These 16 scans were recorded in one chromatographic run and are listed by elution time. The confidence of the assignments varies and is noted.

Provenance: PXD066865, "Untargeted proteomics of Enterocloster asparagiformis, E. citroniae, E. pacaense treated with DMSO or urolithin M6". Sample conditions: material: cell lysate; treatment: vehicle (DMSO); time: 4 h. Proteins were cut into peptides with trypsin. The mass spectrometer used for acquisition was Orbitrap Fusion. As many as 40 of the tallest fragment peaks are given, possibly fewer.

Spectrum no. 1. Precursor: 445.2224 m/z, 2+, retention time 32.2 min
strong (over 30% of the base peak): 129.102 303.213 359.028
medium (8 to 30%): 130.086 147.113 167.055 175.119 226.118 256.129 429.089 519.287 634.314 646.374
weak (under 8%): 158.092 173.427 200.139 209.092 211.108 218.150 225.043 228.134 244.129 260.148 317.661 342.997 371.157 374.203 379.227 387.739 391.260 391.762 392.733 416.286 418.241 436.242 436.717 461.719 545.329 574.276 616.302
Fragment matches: 175.12 y1 +R, 303.21 y2 +K, 418.24 y3 +D, 519.29 y4 +T, 260.15 y4 2+, 634.31 y5 +D, 317.66 y5 2+, 374.20 y6 2+ +L, 256.13 b2 +(fo)-NL, 371.16 b3 +D, 158.09 y1-NH3, 616.30 y5-H2O, 228.13 a2
Putative IDs: {"(fo)-NLDTDKR": "85%"}
PTMs: formylation on the N-terminus
Formula: C35H60N12O15

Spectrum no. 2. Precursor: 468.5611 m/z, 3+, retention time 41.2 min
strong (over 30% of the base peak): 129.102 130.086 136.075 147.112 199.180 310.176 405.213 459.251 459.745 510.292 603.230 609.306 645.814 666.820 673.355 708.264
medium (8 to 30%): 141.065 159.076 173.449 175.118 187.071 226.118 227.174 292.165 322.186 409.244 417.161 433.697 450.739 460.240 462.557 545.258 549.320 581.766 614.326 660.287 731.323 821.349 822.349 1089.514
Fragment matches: none made
Putative IDs: not identified

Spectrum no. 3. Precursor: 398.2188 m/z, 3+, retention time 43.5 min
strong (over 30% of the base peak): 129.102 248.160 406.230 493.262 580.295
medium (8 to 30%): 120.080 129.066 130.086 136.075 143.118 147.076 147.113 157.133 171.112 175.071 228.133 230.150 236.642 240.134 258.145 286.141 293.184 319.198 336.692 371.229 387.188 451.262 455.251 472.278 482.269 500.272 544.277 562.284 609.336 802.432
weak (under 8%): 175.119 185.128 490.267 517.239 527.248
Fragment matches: 147.11 y1 +K, 248.16 y2 +T, 319.20 y3 +A, 406.23 y4 +S, 493.26 y5 +S, 580.30 y6 +S, 258.15 b2 +AK(cm), 387.19 b3 +E, 500.27 b4 +L, 129.10 y1-H2O, 130.09 y1-NH3, 562.28 y6-H2O, 240.13 b2-H2O, 230.15 a2, 472.28 a4, 147.08 SS-CO internal, 175.07 SS internal
Putative IDs: {"AK(cm)ELISSSATK": "75%"}

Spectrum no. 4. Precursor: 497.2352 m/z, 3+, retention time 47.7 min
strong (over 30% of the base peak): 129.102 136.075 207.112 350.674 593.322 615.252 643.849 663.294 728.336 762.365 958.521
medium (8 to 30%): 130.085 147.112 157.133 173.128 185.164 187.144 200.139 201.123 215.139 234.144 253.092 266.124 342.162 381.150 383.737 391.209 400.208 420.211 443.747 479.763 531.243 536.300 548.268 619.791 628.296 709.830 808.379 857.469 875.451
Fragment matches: 147.11 y1 +K, 234.14 y2 +S, 420.21 y4 +S(fo)A, 548.27 y5 +Q, 663.29 y6 +D, 762.37 y7 +V, 875.45 y8 +L, 628.30 y11 2+ +DHQ, 709.83 y12 2+ +Y, 615.25 b5, 728.34 b6 +L, 129.10 y1-H2O, 130.09 y1-NH3, 531.24 y5-NH3, 266.12 y5-NH3 2+, 619.79 y11-NH3 2+, 207.11 a2, 253.09 DH internal, 381.15 DHQ internal, 136.08 immonium Y
Putative IDs: {"AYDHQLVDQS(fo)ASK": "85%"}
PTMs: formylation on S10
Formula: C63H96N18O24

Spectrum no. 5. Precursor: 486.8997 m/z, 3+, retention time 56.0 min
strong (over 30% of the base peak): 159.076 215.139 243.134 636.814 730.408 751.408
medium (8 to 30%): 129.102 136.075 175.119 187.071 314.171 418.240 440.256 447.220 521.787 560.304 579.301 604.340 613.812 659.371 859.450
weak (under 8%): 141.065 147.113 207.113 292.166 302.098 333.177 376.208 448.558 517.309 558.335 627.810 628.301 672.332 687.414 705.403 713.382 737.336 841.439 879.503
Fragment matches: 175.12 y1 +R, 418.24 y3 +S(fo)K, 517.31 y4 +V, 604.34 y5 +S, 751.41 y6 +F, 376.21 y6 2+, 879.50 y7 +K, 440.26 y7 2+, 521.79 y8 2+ +Y, 579.30 y9 2+ +D, 636.81 y10 2+ +D, 672.33 y11 2+ +A, 448.56 y11 3+, 187.07 b2 +DA, 302.10 b3 +D, 627.81 y10-H2O 2+, 628.30 y10-NH3 2+, 159.08 a2, 292.17 YK internal, 136.08 immonium Y
Putative IDs: {"DADDYKFSVS(fo)KR": "90%"}
PTMs: formylation on S10
Formula: C63H95N17O23

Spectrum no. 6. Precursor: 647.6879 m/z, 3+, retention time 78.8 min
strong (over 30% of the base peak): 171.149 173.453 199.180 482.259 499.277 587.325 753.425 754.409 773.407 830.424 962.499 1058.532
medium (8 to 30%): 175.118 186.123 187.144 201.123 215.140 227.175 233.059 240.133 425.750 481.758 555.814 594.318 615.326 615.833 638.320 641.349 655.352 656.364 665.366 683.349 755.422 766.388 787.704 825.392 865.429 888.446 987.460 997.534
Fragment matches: 175.12 y1 +R, 587.33 y5, 773.41 y6 +W, 830.42 y7 +G, 1058.53 y9 +DI, 655.35 b7, 754.41 b8 +V, 997.53 b10 +KD, 499.28 b10 2+, 555.81 b11 2+ +I, 638.32 b7-NH3, 641.35 parent-H2O 3+
Putative IDs: {"AAGIRGEVKDIGWGNQIR selected as M+1": "90%"}
PTMs: none
Formula: C84H138N28O25

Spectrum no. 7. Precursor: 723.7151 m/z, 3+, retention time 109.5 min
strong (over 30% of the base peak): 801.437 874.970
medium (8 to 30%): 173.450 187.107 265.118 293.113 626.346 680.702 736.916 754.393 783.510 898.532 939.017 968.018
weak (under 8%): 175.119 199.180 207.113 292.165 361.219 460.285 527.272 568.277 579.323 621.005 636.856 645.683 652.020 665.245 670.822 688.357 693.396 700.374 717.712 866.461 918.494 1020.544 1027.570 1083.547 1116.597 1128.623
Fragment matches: none made
Putative IDs: no confident match

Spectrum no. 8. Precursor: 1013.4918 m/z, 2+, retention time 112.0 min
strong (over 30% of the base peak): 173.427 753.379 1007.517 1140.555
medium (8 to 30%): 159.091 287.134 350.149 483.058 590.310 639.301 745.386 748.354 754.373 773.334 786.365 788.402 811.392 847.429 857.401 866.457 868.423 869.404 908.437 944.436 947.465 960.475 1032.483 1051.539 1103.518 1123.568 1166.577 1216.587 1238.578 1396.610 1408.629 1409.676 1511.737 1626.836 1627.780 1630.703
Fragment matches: 639.30 y5, 786.37 y6 +F, 857.40 y7 +A, 944.44 y8 +S, 1140.56 y10 +PV, 1511.74 y14, 773.33 b8, 868.42 b9-H2O, 869.40 b9-NH3, 287.13 SAQ internal
Putative IDs: {"VSAQEGNSLPVSAFKDYVD": "90%"}
PTMs: none
Formula: C89H136N22O32

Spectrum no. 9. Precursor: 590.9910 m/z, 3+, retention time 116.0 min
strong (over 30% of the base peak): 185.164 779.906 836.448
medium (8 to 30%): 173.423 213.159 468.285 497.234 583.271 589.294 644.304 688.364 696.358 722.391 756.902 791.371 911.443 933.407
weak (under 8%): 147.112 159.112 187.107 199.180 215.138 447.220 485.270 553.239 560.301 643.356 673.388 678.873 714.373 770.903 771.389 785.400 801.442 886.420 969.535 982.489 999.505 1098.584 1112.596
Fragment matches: 147.11 y1 +K, 447.22 y4 +S(fo)GQ, 560.30 y5 +I, 673.39 y6 +I, 643.36 y11 2+, 678.87 y12 2+ +A, 722.39 y13 2+ +S, 779.91 y14 2+ +D, 836.45 y15 2+ +L, 213.16 b2 +VL, 969.54 b9, 485.27 b9 2+, 1098.58 b10 +E, 785.40 y7-NH3, 770.90 y14-H2O 2+, 771.39 y14-NH3 2+, 185.16 a2
Putative IDs: {"VLDSAVRDLEIIS(fo)GQK": "85%"}
PTMs: formylation on S13
Formula: C76H131N21O27

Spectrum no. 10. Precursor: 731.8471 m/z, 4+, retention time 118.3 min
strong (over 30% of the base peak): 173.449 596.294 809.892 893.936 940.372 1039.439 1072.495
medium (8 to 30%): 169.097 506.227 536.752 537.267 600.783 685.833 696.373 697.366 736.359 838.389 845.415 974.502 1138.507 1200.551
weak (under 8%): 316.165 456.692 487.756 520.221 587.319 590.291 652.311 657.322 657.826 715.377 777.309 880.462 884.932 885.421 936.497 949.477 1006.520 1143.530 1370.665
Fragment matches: 652.31 y5, 838.39 y6 +W, 1072.50 y8 +PH, 536.75 y8 2+, 1143.53 y9 +A, 1200.55 y10 +G, 600.78 y10 2+, 657.32 y11 2+ +L, 1370.67 y12 +G, 685.83 y12 2+, 736.36 y13 2+ +T, 809.89 y14 2+ +F, 845.42 y15 2+ +A, 893.94 y16 2+ +P, 596.29 y16 3+, 777.31 b7, 940.37 b8 +Y, 1039.44 b9 +V, 520.22 b9 2+, 1138.51 b10 +V, 884.93 y16-H2O 2+, 885.42 y16-NH3 2+, 169.10 PA internal, 316.17 PAF internal, 587.32 PAFTGL internal, 657.83 y11 2+ 13C
Putative IDs: {"VKDTN[+0.9840]GC[+58.0055]YVVPAFTGLGAPHWDQYAR": "85%"}

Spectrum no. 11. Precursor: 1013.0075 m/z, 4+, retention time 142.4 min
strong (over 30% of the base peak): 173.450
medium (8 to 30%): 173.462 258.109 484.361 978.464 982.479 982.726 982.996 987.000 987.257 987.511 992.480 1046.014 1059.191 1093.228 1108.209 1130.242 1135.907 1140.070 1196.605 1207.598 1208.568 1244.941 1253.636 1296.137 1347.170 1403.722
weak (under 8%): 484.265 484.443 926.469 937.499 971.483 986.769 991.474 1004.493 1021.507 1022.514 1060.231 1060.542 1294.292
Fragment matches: 926.47 y15 2+, 1296.14 y22 2+, 1021.51 y26 3+, 1059.19 y27 3+ +L, 1207.60 y31 3+
Putative IDs: {"AVEQSEQTLEQLTAEIGQLQSKEDVFSEEIEKQQR selected as M+1": "25%"}

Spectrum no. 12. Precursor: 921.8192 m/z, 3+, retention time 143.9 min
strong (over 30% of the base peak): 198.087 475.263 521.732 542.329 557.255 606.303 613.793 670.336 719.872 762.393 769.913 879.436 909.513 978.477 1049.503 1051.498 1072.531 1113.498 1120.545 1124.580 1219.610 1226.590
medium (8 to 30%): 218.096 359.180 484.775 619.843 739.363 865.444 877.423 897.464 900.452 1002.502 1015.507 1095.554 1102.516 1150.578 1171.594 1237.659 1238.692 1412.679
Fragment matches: 542.33 y6, 909.51 y10, 1226.59 y13 +SDD, 613.79 y13 2+, 1412.68 y14 +W, 897.46 b8, 1124.58 b10 +IN, 1237.66 b11 +I, 879.44 b8-H2O, 1150.58 b21-H2O 2+
Putative IDs: {"KDISPNELINIIWSDDPGVNPGGALK selected as M+1": "90%"}
PTMs: none
Formula: C123H196N32O40

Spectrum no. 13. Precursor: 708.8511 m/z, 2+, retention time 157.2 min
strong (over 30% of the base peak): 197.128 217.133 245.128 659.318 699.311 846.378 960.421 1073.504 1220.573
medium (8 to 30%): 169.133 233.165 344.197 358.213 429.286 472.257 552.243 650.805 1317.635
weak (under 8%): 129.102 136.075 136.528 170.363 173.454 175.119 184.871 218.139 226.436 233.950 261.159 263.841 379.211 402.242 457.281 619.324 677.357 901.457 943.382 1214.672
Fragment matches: none made
Putative IDs: unknown

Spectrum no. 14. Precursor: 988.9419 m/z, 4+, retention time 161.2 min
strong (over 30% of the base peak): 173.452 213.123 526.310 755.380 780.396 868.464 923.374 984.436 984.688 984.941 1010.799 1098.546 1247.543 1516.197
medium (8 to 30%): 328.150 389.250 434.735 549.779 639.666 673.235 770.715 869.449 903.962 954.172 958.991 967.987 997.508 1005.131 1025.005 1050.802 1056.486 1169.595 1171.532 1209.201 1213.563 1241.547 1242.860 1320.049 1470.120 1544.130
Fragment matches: 389.25 y3 +TIR, 526.31 y4 +H, 755.38 y6 +ND, 868.46 y7 +I, 434.74 y7 2+, 997.51 y8 +E, 1098.55 y9 +T, 549.78 y9 2+, 1169.60 y10 +A, 780.40 y13 2+ +KDF, 1025.01 y17 2+, 770.72 y19 3+ +NF, 1010.80 y25 3+, 1056.49 y26 3+ +H, 1209.20 y30 3+, 1247.54 y31 3+ +D, 213.12 b2 +(fo)-LA, 328.15 b3 +D, 673.24 b6 +DDD, 923.37 b8 +LH, 958.99 y16-NH3 2+, 1470.12 b25-NH3 2+, 984.44 parent-H2O 4+, 984.69 parent-NH3 4+, 984.94 parent-NH3 4+ 13C
Putative IDs: {"(fo)-LADDDDLHPYDTEDNFDQFVKDFATEINDHTIR": "40%"}

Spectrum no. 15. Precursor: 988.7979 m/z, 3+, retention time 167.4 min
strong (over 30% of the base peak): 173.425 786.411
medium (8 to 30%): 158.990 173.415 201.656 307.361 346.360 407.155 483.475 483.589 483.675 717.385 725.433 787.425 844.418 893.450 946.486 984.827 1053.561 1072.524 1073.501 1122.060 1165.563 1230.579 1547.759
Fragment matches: 844.42 y6, 1072.52 y18 2+, 1122.06 y19 2+ +V, 1165.56 y20 2+ +S, 407.16 b4
Putative IDs: {"FGSDVESVLEEIAGC[+58.0055]LGNEIPEEQK[+58.0055]R": "30%"}

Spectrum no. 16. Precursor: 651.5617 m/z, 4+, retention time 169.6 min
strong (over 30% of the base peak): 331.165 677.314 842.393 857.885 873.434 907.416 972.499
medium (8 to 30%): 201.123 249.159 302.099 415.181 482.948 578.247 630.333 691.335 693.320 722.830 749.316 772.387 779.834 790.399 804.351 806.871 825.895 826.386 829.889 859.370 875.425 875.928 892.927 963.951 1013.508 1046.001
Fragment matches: 693.32 y6, 779.83 y14 2+, 857.89 y16 2+ +GV, 907.42 y17 2+ +V, 963.95 y18 2+ +I, 677.31 b6, 790.40 b7 +I, 804.35 y7-NH3, 772.39 b7-H2O, 302.10 GED internal, 415.18 GEDI internal
Putative IDs: {"VGEDIYIVGVDALTEAVQNVM(ox)EGK with a calcium ion in place of two protons (+37.947 Da); the site is not settled": "40%"}